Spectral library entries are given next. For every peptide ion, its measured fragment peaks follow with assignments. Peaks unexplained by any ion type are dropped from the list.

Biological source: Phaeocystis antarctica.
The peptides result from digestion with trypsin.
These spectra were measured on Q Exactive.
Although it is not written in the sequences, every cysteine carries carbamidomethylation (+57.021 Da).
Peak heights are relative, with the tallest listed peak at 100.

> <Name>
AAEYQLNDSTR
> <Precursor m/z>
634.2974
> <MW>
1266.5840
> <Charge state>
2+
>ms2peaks
101.071(26) [immonium Q]; 102.055(40) [immonium E]; 115.087(53) [a2]; 136.076(100) [immonium Y]; 143.081(71) [b2]
175.119(40) [y1]; 272.124(31) [b3]; 363.200(14) [y3]; 592.268(24) [y5]; 625.288(11) [prec-H2O^2]
705.347(31) [y6]; 816.389(12) [y7-NH3]; 833.409(30) [y7]
$$$$
Assignment confidence: high, 99%

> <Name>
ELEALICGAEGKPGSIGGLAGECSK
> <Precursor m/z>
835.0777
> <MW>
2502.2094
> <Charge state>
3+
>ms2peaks
215.138(39) [a2]; 225.123(19) [b2-H2O]; 243.133(23) [b2]; 258.107(8) [internal-GAE]; 289.095(26) [internal-CGA]
314.169(21) [internal-LEA]; 354.166(43) [b3-H2O]; 355.196(25) [internal-PGSI]; 372.177(8) [b3]; 394.174(24) [y3]
418.139(9) [internal-CGAE]; 425.201(37) [b4-H2O]; 443.212(23) [b4]; 538.282(7) [b5-H2O]; 556.300(10) [b5]
580.239(12) [y5]; 651.272(11) [y6]; 821.390(10) [y8]; 837.910(9) [y18^2]; 878.404(28) [y9]
917.920(28) [y19^2]; 974.462(23) [y20^2]; 1135.549(9) [y12]; 1232.592(100) [y13]; 1417.724(10) [y15]
$$$$
Assignment confidence: high, 99%

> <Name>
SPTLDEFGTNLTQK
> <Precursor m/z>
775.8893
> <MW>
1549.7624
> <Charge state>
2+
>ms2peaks
120.081(100) [immonium F]; 129.102(12) [y1-H2O]; 147.113(15) [y1]; 157.097(37) [a2]; 185.092(37) [b2]
258.145(20) [a3]; 268.129(41) [b3-H2O]; 275.170(6) [y2]; 286.139(34) [b3]; 376.221(23) [y3]
427.218(12) [internal-PTLD]; 514.252(15) [b5]; 704.396(7) [y6]; 732.370(7) [y13^2]; 761.415(38) [y7]
908.479(32) [y8]; 1019.524(11) [y9-H2O]; 1037.515(22) [y9]; 1152.552(52) [y10]; 1265.622(23) [y11]
1366.692(18) [y12]
$$$$
Assignment confidence: high, 99%